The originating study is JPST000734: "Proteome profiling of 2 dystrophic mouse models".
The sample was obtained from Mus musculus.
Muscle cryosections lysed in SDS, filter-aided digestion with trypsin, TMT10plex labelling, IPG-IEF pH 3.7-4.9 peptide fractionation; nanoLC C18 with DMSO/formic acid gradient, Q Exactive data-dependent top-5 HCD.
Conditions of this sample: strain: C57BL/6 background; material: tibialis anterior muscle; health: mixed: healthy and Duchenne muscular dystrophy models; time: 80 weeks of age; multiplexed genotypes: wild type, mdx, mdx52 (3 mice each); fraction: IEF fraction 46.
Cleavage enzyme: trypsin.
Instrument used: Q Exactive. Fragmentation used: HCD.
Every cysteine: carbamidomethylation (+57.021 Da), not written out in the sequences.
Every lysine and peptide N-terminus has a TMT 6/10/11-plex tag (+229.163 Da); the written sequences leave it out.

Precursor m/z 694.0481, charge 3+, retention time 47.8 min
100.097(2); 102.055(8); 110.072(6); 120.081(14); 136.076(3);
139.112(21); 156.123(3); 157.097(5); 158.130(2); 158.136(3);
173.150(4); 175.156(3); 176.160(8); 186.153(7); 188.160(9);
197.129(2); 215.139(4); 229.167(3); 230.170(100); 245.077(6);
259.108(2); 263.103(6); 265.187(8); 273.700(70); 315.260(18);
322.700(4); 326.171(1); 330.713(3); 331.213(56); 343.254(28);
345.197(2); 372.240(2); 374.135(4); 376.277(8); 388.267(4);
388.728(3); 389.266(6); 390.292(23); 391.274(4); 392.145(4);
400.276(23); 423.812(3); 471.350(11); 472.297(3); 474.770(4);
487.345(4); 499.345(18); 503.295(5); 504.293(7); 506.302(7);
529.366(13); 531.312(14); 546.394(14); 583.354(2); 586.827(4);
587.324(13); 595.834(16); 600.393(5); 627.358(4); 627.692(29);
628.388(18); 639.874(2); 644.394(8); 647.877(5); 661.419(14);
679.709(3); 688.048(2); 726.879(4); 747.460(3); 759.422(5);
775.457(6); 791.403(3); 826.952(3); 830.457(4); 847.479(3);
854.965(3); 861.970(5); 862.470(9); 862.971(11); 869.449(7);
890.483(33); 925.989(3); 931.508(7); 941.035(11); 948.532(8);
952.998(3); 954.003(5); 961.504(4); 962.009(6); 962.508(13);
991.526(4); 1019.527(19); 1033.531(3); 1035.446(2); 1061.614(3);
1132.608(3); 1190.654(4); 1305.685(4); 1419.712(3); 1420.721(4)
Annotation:
102.055	immonium E
120.081	immonium F
157.097	internal GV
197.129	internal IT-H2O
215.139	internal IT
230.170	tag ion
245.077	internal DE
263.103	internal FD
265.187	y2-NH3^2
273.700	y2^2
315.260	a1
322.700	y3-NH3^2
331.213	y3^2
343.254	b1
374.135	internal EFD-H2O
376.277	y1
388.728	y4^2
392.145	internal EFD
400.276	b2
471.350	a3
474.770	y6^2
499.345	b3
529.366	y2-NH3
531.312	y7^2
546.394	y2
586.827	y8-H2O^2
587.324	y8-NH3^2
595.834	y8^2
600.393	a4
628.388	b4
644.394	y3-NH3
661.419	y3
688.048	parent-H2O^3
726.879	y10^2
747.460	a5
759.422	y4-NH3
775.457	b5
791.403	y11^2
830.457	y5-NH3
847.479	y5
869.449	y13^2
890.483	b6
931.508	y6-NH3
948.532	y6
991.526	a7
1019.527	b7
1061.614	y7
1132.608	b8
1190.654	y8
1305.685	y9
1419.712	b11
1420.721	b11 M+1
Best candidate: LGVEFDEITADDR(+14.02)K, very likely
Mods: methylation on R13; Molecular formula: C86[13C]8H152N20[15N]2O30; Explained intensity: 70%; Residues whose order the peaks leave open: none